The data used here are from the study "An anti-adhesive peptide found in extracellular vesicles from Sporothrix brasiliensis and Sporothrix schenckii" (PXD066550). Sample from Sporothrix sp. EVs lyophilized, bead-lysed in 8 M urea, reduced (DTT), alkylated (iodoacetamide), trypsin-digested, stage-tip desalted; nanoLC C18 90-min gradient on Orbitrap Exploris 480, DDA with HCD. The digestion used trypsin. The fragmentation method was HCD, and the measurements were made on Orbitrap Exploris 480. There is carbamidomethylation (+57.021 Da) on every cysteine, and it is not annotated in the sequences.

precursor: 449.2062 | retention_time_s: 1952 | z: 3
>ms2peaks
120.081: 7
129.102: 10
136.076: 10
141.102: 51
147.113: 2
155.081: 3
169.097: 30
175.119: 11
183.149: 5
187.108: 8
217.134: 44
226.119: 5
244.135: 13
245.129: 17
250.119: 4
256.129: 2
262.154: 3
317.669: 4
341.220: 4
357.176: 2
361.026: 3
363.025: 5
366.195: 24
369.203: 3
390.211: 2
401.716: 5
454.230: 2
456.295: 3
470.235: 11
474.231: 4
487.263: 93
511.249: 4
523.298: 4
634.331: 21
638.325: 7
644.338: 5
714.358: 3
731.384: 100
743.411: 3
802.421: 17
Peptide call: NYESDVDGYKR
Certainty: fairly high, 90%
Molecular formula: C57H84N16O22
Error: +1.6 ppm
Share of listed intensity explained: 9%
From protein: t-SNARE VTI1 (vti1, A0ABP0CKY6)
Precursor neutral mass: 1344.597 Da
Residues whose order the peaks leave open: N1-E3, S4-D5, G8-K10
What each peak is: immonium Y at 136.076, y1 at 175.119, a2 at 250.119, y4(2+) at 262.154, y6(2+) at 369.203, y8(2+) at 470.235, y4 at 523.298, y5 at 638.325